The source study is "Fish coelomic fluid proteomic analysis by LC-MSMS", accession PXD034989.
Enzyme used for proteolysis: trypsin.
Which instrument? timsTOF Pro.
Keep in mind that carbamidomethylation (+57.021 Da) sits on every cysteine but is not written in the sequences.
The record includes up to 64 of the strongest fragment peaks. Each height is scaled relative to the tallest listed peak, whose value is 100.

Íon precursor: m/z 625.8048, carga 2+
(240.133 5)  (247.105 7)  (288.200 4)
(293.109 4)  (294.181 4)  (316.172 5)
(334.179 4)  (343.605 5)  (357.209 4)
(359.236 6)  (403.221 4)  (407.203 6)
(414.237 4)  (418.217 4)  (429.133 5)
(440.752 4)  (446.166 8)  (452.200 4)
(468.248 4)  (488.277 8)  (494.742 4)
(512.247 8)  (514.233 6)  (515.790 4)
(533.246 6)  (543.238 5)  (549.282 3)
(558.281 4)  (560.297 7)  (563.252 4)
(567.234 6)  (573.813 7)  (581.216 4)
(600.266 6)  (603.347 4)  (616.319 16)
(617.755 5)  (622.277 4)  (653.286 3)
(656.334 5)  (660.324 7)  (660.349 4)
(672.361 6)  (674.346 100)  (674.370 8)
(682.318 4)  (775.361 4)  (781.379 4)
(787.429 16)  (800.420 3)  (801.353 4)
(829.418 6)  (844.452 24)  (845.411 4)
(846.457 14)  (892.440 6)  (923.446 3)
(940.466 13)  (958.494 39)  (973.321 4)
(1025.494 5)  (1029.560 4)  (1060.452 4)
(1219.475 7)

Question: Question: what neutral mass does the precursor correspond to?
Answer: First m/z − 1.00728, then × 2: 1249.595 Da.

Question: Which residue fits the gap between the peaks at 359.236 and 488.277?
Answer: They sit 129.041 apart, and that matches glutamate (E) (residue mass 129.043).

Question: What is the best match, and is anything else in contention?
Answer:
1. EYNGLGEEAIR (prob. 99%)

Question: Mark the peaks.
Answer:
- 674.346: y6+
- 958.494: y9+
- 844.452: y8+
- 787.429: y7+
- 940.466: y9-H2O+
- 488.277: y4+
- 446.166: b4-H2O+
- 359.236: y3+
- 656.334: y6-H2O+
- 293.109: b2+
- 288.200: y2+

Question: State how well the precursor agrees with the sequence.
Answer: Using the theoretical m/z of 625.8042, one obtains an error of +0.9 ppm.